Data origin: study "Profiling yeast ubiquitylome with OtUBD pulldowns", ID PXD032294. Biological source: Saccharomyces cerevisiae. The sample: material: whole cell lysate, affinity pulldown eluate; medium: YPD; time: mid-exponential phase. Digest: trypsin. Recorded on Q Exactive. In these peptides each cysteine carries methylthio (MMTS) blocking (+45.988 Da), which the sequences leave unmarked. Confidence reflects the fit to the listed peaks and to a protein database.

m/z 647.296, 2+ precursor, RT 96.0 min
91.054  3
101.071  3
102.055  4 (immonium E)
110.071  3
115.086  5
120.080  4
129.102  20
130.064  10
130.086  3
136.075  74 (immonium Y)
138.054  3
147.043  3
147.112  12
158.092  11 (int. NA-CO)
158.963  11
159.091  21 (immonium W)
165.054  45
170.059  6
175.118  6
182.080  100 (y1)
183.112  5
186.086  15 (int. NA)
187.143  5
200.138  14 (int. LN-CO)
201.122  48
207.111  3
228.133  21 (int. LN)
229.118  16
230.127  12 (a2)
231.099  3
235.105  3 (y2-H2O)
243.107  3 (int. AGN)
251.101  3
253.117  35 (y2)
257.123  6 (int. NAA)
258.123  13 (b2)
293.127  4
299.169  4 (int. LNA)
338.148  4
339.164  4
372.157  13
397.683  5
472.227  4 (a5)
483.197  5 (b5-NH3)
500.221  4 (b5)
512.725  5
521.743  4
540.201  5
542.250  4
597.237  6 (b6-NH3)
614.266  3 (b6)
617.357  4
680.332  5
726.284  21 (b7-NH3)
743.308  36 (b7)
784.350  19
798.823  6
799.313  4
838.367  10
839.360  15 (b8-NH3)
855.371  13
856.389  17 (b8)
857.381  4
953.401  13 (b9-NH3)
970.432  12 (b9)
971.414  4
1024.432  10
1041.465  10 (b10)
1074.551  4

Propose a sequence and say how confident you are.
WAGNANELNAAY (confident, 99%)

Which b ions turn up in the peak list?
b2, b5, b6, b7, b8, b9 and b10.

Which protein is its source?
Pyruvate decarboxylase isozyme 2 (PDC5, P16467), residues 45 to 56; number of other genes with the same peptide: 2.

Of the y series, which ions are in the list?
y1 and y2.

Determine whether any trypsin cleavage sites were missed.
It has none.